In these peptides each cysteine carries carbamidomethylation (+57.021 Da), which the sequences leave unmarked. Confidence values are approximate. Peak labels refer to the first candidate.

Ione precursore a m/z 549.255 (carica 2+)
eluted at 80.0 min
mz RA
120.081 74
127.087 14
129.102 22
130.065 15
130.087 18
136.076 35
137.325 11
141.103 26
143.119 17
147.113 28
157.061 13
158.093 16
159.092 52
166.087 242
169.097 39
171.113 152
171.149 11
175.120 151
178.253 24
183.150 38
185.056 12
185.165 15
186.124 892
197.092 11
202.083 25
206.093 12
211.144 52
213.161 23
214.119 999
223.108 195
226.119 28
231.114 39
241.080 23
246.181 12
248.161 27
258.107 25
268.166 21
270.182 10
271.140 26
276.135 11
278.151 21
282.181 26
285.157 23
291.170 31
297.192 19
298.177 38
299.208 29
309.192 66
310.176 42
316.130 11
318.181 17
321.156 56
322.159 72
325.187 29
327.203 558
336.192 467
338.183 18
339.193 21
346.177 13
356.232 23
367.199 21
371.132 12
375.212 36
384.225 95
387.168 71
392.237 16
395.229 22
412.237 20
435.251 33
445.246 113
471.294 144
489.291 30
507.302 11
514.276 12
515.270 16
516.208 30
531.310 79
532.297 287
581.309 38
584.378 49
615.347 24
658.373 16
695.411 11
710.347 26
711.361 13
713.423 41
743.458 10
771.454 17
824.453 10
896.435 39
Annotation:
120.081: imm(F)
159.092: imm(W)
896.435: y6
581.309: y4
147.113: y1
248.161: y2
710.347: y5
202.083: b2
395.229: y3
129.102: y1-H2O
130.087: y1-NH3
371.132: b3-NH3
185.056: b2-NH3
Match: SNWEWFTK
Estimated confidence: 90%
Other contenders: none
PTMs: none; Theoretical neutral mass: 1096.4978 Da; Explained intensity: 6%; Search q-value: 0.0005; Species: Neomoorella thermoacetica; Residues the ladder does not order: S1-N2

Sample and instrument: This one is from Moorella thermoacetica ATCC 39073. Experimental condition: strain: ATCC 39073. Proteolytic enzyme: trypsin. Spectra from Orbitrap Fusion Lumos, fragmentation method HCD.